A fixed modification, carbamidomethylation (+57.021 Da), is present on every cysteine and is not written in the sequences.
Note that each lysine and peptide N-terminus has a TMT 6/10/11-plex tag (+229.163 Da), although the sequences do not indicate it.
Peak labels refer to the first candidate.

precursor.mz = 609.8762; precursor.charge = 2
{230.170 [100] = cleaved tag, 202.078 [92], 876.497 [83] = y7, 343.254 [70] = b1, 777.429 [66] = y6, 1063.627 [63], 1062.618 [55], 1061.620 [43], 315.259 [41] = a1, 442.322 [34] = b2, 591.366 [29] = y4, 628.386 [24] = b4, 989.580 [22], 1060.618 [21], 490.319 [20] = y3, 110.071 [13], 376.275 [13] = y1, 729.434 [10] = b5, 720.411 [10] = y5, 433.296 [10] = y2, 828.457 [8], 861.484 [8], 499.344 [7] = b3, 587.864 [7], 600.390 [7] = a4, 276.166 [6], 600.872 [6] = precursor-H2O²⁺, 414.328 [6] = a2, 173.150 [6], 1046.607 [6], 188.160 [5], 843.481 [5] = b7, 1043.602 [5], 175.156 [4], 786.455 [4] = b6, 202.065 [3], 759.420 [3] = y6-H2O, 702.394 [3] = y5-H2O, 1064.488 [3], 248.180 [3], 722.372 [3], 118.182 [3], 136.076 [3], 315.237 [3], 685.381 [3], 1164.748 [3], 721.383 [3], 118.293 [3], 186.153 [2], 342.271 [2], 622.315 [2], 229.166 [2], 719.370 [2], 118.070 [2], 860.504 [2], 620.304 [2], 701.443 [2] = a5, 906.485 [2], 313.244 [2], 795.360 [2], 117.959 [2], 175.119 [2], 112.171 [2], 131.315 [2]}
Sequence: IVGETGGK, confident
Mods: only the fixed ones
Monoisotopic mass: 1217.7385 Da
Precursor mass error: -0.6 ppm
Matched intensity: 56%
Bond coverage: 7 of 7
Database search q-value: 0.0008
Precursor neutral mass: 1217.738 Da

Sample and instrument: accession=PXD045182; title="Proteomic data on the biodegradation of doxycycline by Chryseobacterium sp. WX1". Sample from Chryseobacterium sp. P567. Sample conditions: strain: WX1; material: cells; time: 24 h; medium: doxycycline degradation medium. Protease: trypsin. Fragmentation was carried out by HCD, with Orbitrap Exploris 480 as the instrument.